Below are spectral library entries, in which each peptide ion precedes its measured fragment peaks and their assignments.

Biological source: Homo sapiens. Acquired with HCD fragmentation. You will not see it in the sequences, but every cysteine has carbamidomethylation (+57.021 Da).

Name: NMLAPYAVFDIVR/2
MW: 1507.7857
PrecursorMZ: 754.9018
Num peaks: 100
101.0713 31
104.0531 57 Imm-M
110.0715 237
115.0506 35
120.0810 320 Imm-F
125.0712 109
127.0868 168
129.1024 274
130.0648 43
130.0868 60
136.0760 151 Imm-Y
144.8939 33
147.1130 150
152.8731 28
153.0662 91
157.0972 88
157.2498 27
158.0928 41 y1-NH3+
159.0919 157
166.8220 46
169.0973 28 internal AP
169.1337 63
170.0925 462
171.1128 72 internal AV
175.1192 355 y1+
182.1303 27
183.1496 64
185.1654 71 internal IV-CO
200.1400 62
201.1237 48 internal DI-CO
204.1345 46
211.1444 152
213.1600 55 internal IV
217.1374 31
218.0961 689 a2+
225.1141 129
227.1756 38
228.1340 138
229.0645 53 b2-NH3+
229.1193 45 internal DI
233.1292 109 internal PY-CO
235.1065 45 internal YA
235.9427 27
246.0908 658 b2+
247.0713 31
254.1312 30
256.1447 92
261.1237 108 internal PY
270.1816 53
274.1884 42 y2+
280.1483 35
284.1396 110
284.1983 52
288.1457 87
294.1821 44
300.1382 41
316.1663 29
319.1848 36
324.1394 46
324.2289 102
327.2039 54
328.2078 65
332.1610 223 internal APY
338.1718 33
341.1629 57 b3-H2O+
341.2186 70
342.1480 50 b3-NH3+
344.1835 29
359.1752 512 b3+
375.2077 28
387.2715 263 y3+
403.2375 43
423.0393 27
431.2287 65 internal PYAV
449.2580 28
485.2721 37 y4-NH3+
491.2078 47
502.3014 43 y4+
553.1371 28
598.3293 47
630.9852 30
649.3699 59 y5+
693.3269 111 internal PYAVFD
697.5719 27
711.4130 38
748.4396 102 y6+
792.5294 28
819.4731 176 y7+
822.3659 28
914.4229 33
942.4677 40
982.5395 101 y8+
1041.0862 27
1052.6289 32
1079.5894 999 y9+
1108.5430 32
1150.6267 298 y10+
1250.0741 30
1263.7058 113 y11+
1461.0692 30
Posterior probability: 99%

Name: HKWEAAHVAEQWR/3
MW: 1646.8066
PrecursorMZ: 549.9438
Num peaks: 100
110.0720 999 Imm-H
120.0815 116
129.1029 429
130.0869 50
136.0764 139
138.0668 27
141.1031 52
147.1137 97
155.0824 39
157.1343 46
158.0932 46 y1-NH3+
159.0924 66 Imm-W
169.1344 40
175.1200 198 y1+
183.1502 27
185.1294 39
197.1298 34
201.1245 56
209.1410 34 internal HV-CO
229.1190 31
237.1358 48 internal HV
248.1517 76 b2-H2O+
266.1628 269 b2+
288.2048 62
292.1304 31
313.1884 35
316.1308 46 internal WE
365.1827 47
372.6836 50
387.1680 51 internal WEA
401.2347 30
408.2027 70
415.2073 35
416.7164 535
430.7141 773 b7++
444.2362 415
444.2711 243
444.5398 51
444.5705 785
462.9431 117
463.2378 234 y7++
466.2515 175
471.2401 27 b8-H2O++
480.2486 362 b8++
489.2592 74 y3+
498.5849 40
498.7565 44 y8++
504.2597 64 y12+++
504.5941 66 y12+++ isotope
515.7671 93 b9++
520.3087 29
523.2762 126
529.2794 76
531.2932 34
532.2916 39
534.2756 131 y9++
543.9424 96 parent-H2O+++
567.2708 27
579.2845 30
581.2834 32 b4+
586.3024 31
595.2673 40
598.7977 61 y10++
608.8005 44
618.3030 194 y4+
619.7861 28
641.9240 42
644.3181 51 b11++
652.3263 37 b5+
673.8168 40
683.3248 57 y11-NH3++
689.3416 962 y5+
691.8387 737 y11++
694.3635 51
711.3429 44
723.3641 162 b6+
725.8628 39
730.3777 29
747.3771 27 y12-NH3++
755.8861 345 y12++
756.3881 405 y12++ isotope
760.8821 32
766.8541 33
773.7973 86
775.4012 40
788.4114 632 y6+
811.4014 31
814.4272 32
822.4269 29
831.4311 41
841.4302 40
860.4235 67 b7+
870.4590 34
925.4716 174 y7+
942.4792 27
969.5444 48
977.4684 27
996.5076 35 y8+
1067.5426 66 y9+
1196.5887 35 y10+
Posterior probability: 99%

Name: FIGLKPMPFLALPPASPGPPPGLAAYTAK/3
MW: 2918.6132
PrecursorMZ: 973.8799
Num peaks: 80
111.8552 13
112.6031 12
119.0493 12
120.0812 129 Imm-F
127.0866 17 internal PG-CO
129.1024 119 y1-H2O+
130.0860 23 y1-NH3+
136.0758 36 Imm-Y
145.4766 13
146.2151 13
147.1130 34 y1+
155.0814 42 internal PG
157.1339 20 internal LA-CO
173.1282 16
176.0041 17
185.1280 16 internal LA
195.1129 30 internal PP
217.1337 27 internal PF-CO
218.1502 25 y2+
226.1193 22
228.1352 20
233.1648 97 a2+
245.1272 30 internal PF
256.1287 37 internal PAS
263.1380 22
266.1490 125 internal PPA
284.0091 25
318.1815 33 b3+
319.1978 29 y3+
323.1726 31
325.1845 33
335.1714 34
353.1810 266 internal PPAS
358.2094 32
372.1526 29
383.1882 26
395.0475 90
415.2250 22
423.0421 108
431.2659 36 b4+
441.2130 54
446.2439 26 y9++
462.6922 24
509.9940 44
520.2864 34
543.3050 108 y11++
570.1114 141
572.8270 30 b10++
586.3039 31 internal PMPFL
596.8374 28
602.2945 27
616.1183 132
620.3474 32 y13++
657.3463 33 internal PMPFLA
685.1752 56
687.1832 32
758.4059 32
787.4280 55 y17-H2O++
787.9142 27 y17-NH3++
796.4261 999 y17++
891.5020 33 y9+
898.5203 111
921.4888 40
988.5501 95 y10+
1031.5709 49 b9+
1068.6168 36
1069.6434 35
1085.5999 103 y11+
1144.6470 38 b10+
1150.5967 46
1215.6897 53 b11+
1239.6740 269 y13+
1301.7938 40
1312.7777 45
1328.7789 303 b12+
1329.7797 319 b12+ isotope
1494.7737 47 y16+
1495.8048 49
1591.8494 140 y17+
1592.8630 188 y17+ isotope
Posterior probability: 99%